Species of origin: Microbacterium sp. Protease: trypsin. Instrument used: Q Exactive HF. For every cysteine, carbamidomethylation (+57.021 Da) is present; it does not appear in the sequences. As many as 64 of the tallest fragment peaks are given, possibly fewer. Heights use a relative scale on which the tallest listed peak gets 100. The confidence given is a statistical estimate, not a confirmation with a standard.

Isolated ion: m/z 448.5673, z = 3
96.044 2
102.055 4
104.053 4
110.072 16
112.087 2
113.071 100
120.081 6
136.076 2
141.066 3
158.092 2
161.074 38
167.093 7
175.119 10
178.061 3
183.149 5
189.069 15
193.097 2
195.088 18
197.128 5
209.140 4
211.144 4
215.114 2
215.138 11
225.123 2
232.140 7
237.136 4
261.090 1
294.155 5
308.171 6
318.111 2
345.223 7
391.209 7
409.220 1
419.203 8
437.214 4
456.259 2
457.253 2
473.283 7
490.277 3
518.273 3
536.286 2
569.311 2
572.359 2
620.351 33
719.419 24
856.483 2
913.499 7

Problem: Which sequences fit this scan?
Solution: GMEIGHVFQLGR
ID confidence: 99%
Other possibilities: none

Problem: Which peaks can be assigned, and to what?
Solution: 102.055 [imm E]; 104.053 [imm M]; 110.072 [imm H]; 112.087 [imm R-NH3]; 120.081 [imm F]; 158.092 [y1-NH3]; 161.074 [a2]; 167.093 [internal-GH-CO]; 175.119 [y1]; 189.069 [b2]; 195.088 [internal-GH]; 209.140 [internal-HV-CO]; 215.114 [y2-NH3]; 232.140 [y2]; 237.136 [internal-HV]; 261.090 [internal-ME]; 294.155 [internal-GHV]; 308.171 [internal-IGH]; 318.111 [b3]; 345.223 [y3]; 437.214 [internal-EIGH]; 456.259 [y4-NH3]; 457.253 [y8^2]; 473.283 [y4]; 569.311 [y10-H2O^2]; 620.351 [y5]; 719.419 [y6]; 856.483 [y7]; 913.499 [y8]

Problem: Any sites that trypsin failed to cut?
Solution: The peptide contains none.